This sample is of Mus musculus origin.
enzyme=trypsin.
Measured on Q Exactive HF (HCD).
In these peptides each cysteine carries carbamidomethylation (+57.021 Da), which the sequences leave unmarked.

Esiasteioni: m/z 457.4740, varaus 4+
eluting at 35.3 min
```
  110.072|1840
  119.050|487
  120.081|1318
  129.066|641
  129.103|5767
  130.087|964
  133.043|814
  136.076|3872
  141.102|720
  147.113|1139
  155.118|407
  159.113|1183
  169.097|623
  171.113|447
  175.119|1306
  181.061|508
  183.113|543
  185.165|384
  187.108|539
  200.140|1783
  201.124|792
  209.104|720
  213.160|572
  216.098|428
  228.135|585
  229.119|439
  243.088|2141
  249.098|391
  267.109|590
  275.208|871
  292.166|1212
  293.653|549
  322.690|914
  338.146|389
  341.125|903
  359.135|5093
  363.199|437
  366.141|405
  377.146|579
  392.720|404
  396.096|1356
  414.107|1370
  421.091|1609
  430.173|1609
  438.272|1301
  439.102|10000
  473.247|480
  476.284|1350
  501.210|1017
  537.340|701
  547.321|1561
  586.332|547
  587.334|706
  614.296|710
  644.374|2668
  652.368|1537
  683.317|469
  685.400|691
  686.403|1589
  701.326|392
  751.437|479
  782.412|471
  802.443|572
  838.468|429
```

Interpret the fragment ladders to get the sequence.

The precursor at m/z 457.4740, charge 4+, has a neutral mass of 1825.867 Da.

Starting from water plus a proton (19.018), the y series reads from the C-terminus:
y1 147.113: +128.095 = K
y2 275.208: +128.095 = K
y3 438.272: +163.064 = Y
y4 537.340: +99.068 = V
y5 652.368: +115.028 = D
y6 751.437: +99.069 = V
y7 838.468: +87.031 = S
The last y ion falls 988.41 short of MH+, which corresponds to a gap, left open

b ladder, read from the N-terminal end, beginning with a proton (1.007):
b? 430.173: +429.166 = a gap, left open
b? 501.210: +71.037 = A
b? 614.296: +113.086 = L/I
b? 701.326: +87.030 = S

Across the two ladders, b 701.326 to the complement of y 838.468: 288.09 = a gap (could be C(+57.02) + Q, in either order)

Putting the steps together: <gap 429.166>ALS<gap 288.09>SVDVYKK. This is not a full sequence. Each L may be isoleucine.

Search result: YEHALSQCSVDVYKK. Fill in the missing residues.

- YEH: calculated 429.165, observed 429.166
- QC[+57.0215]: calculated 288.089, observed 288.09
Total: 1825.867 Da calculated, 1825.867 Da from the precursor.

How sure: very strong, 99%
Fragment matches: 147.113 (y1); 275.208 (y2); 438.272 (y3); 537.340 (y4); 652.368 (y5); 751.437 (y6); 838.468 (y7); 430.173 (b3); 501.210 (b4); 614.296 (b5); 701.326 (b6); 129.103 (y1-18); 130.087 (y1-17); 683.317 (b6-18); 338.146 (int EHA); 110.072 (immonium H); 133.043 (immonium C(cam)); 136.076 (immonium Y)